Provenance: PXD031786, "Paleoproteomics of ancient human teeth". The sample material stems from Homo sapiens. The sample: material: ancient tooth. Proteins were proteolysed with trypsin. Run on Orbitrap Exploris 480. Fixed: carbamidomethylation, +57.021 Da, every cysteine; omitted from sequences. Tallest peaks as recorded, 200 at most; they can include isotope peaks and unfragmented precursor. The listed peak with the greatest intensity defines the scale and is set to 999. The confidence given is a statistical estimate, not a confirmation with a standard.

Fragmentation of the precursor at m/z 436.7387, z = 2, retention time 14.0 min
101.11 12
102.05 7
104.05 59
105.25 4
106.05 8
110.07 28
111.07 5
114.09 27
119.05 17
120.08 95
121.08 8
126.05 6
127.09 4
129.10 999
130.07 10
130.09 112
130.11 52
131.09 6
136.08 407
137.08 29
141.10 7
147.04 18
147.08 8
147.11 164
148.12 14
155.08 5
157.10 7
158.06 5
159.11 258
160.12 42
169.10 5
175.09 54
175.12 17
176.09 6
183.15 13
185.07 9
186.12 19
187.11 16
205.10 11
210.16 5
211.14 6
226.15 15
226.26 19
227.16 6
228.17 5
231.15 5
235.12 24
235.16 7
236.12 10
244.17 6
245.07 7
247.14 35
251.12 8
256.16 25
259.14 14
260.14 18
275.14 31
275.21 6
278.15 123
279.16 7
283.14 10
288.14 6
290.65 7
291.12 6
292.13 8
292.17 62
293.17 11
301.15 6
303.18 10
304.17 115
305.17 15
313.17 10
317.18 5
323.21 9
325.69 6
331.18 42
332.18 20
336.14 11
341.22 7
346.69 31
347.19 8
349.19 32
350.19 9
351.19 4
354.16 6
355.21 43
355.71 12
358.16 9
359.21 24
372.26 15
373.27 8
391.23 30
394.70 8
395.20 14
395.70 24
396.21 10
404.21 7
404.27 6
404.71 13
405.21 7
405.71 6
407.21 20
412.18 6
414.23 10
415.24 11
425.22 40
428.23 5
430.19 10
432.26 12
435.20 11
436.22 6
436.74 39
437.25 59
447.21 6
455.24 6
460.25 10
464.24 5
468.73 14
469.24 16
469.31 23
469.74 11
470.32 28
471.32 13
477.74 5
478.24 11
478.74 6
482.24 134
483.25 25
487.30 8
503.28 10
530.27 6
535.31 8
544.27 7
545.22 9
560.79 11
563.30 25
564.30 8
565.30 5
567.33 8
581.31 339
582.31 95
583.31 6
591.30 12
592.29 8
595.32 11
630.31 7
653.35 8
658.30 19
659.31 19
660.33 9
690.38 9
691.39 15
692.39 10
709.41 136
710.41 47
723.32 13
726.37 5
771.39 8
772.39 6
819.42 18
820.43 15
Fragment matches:
- y1 +K, 147.11
- y2 +M, 278.15
- y3 +F, 425.22
- y4 +G, 482.24
- y5 +V, 581.31
- y6 +K, 709.41
- y6²⁺, 355.21
- b2 +YK, 292.17
- b3 +V, 391.23
- b5 +GF, 595.32
- b6 +M, 726.37
- y1-H2O, 129.10
- y1-NH3, 130.09
- y2-H2O, 260.14
- y3-H2O, 407.21
- y6-NH3²⁺, 346.69
- b2-NH3, 275.14
- parent-NH3²⁺, 428.23
- parent²⁺, 436.74
- int VG, 157.10
- int GF, 205.10
- int KV, 228.17
- int VGF, 304.17
- int GFM, 336.14
- int KVGF, 432.26
- int VGFM, 435.20
- imm. K, 101.11
- imm. M, 104.05
- imm. F, 120.08
- imm. Y, 136.08
- imm. F isotope, 121.08
- y1-H2O isotope, 130.11
- y1-NH3 isotope, 131.09
- imm. Y isotope, 137.08
- y1 isotope, 148.12
- y2 isotope, 279.16
- b2 isotope, 293.17
- int VGF isotope, 305.17
- y6-NH3²⁺ isotope, 347.19
- y6²⁺ isotope, 355.71
- y4 isotope, 483.25
- y5 isotope, 582.31
- y5 2nd isotope, 583.31
- y6 isotope, 710.41
First choice: YKVGFMK [99%]
Modified residues: none
Elemental formula: C42H65N9O9S
Protein: Xanthine dehydrogenase/oxidase (XDH, P47989)
Protein positions: 847-853
Species: Homo sapiens
Precursor neutral mass: 871.463 Da
Order not shown by the fragments: none